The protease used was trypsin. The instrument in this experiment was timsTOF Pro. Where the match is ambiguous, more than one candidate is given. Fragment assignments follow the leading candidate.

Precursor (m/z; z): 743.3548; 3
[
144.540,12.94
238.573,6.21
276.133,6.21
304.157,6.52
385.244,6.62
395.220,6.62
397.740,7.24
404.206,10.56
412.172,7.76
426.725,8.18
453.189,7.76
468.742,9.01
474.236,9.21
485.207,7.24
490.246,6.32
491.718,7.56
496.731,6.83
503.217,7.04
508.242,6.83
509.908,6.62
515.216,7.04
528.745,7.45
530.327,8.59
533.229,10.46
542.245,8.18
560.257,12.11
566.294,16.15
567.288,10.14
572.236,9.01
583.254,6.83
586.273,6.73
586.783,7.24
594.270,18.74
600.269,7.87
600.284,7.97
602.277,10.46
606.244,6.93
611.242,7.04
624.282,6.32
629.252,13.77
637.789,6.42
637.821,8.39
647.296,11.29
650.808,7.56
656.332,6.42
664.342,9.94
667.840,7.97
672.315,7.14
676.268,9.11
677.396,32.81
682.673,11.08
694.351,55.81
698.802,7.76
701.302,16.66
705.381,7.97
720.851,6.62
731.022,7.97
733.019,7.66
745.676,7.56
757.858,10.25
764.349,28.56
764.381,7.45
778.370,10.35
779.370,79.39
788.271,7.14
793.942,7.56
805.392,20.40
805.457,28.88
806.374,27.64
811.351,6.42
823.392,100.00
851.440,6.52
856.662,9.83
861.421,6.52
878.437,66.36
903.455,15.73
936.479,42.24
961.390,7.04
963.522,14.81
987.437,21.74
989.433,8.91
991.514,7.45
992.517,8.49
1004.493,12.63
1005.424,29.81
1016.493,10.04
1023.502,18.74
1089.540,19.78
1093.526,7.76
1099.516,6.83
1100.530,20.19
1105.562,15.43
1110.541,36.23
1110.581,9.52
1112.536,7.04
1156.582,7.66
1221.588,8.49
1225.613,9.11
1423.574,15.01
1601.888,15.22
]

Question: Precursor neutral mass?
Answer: The calculation (m/z − 1.00728) × 3 returns 2227.043 Da.

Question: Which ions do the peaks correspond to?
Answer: 304.157 [y2 +ER], 566.294 [y4 +YV], 694.351 [y5 +Q], 823.392 [y6 +E], 936.479 [y7 +L], 468.742 [y7^2], 1023.502 [y8 +S], 1110.541 [y9 +S], 276.133 [b2 +FQ], 1005.424 [b9], 503.217 [b9^2], 806.374 [y6-17], 583.254 [b5-18], 594.270 [b11-18^2], 637.789 [b12-18^2]

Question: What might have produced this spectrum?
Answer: FQTSHSDTTLSSLEQYVER - confident

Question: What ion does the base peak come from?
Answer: m/z 823.392 is y6: the last 6 residues (EQYVER), charge 1+.

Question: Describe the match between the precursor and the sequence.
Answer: The error is +1.5 ppm relative to the theoretical m/z of 743.3537.

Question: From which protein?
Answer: Endoplasmin (A0A8C1XYP1, Cyprinus carpio), residues 506 to 524 (shared; other genes: 16).

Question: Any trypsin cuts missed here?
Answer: None present.